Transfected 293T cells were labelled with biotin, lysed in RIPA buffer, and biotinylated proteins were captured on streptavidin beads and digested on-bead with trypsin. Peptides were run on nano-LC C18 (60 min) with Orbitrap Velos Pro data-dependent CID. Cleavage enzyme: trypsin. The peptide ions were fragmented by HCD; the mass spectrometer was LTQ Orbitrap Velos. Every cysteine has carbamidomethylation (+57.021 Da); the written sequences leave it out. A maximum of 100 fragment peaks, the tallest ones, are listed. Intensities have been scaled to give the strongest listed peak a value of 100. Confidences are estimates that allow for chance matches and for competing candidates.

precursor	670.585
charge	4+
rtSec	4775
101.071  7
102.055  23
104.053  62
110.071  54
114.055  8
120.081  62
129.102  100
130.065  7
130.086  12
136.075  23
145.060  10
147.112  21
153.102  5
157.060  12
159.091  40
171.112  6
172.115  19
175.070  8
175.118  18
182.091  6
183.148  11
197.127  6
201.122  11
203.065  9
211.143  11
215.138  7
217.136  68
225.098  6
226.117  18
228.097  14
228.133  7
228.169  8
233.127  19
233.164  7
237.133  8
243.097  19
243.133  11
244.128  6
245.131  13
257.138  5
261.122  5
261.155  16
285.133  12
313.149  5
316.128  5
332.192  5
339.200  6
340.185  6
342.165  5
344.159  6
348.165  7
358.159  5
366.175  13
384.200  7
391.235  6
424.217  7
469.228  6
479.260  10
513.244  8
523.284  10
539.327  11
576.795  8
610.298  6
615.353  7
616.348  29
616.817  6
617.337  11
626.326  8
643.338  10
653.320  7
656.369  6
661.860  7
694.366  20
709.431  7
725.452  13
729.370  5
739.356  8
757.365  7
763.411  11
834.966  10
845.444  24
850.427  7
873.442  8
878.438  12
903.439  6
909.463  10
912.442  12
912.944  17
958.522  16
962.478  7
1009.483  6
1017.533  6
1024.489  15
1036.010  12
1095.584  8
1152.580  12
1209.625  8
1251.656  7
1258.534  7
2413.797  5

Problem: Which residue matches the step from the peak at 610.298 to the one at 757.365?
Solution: With a residue mass of 147.068, phenylalanine (F) matches the gap of 147.067.

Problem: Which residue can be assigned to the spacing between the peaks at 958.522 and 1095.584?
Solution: It works out to 137.062, which fits histidine (H) (residue mass 137.059).

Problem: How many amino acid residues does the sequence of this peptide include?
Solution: Residues: 24.

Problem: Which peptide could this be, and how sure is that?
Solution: MLEVHFVGDDDVLNHILDREGGAK, very high

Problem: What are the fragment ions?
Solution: y1 147.11 | y4 332.19 | y6 617.34 | y8 845.44 | y9 958.52 | y10 1095.58 | y11 1209.63 | y12²⁺ 661.86 | y17²⁺ 912.44 | b2 245.13 | b5 610.30 | b6 757.37 | b11 1258.53 | y1-H2O 129.10 | y1-NH3 130.09 | y2-NH3 201.12 | y17-H2O²⁺ 903.44 | b6-H2O 739.36 | a2 217.14 | a6 729.37 | int(EVH-H2O) 348.17 | int(EVH) 366.18 | int(VHF) 384.20 | int(LEVH) 479.26 | int(EVHF) 513.24 | imm E 102.06 | imm M 104.05 | imm H 110.07 | imm F 120.08 | y17²⁺ M+1 912.94
Further peaks fit a co-eluting peptide: SDWEVKEEMDFPQLMK/3 at m/z 671.31, with b2 203.07 | y3 391.24 | y5 616.35 | y6 763.41 | y7 878.44 | y8 1009.48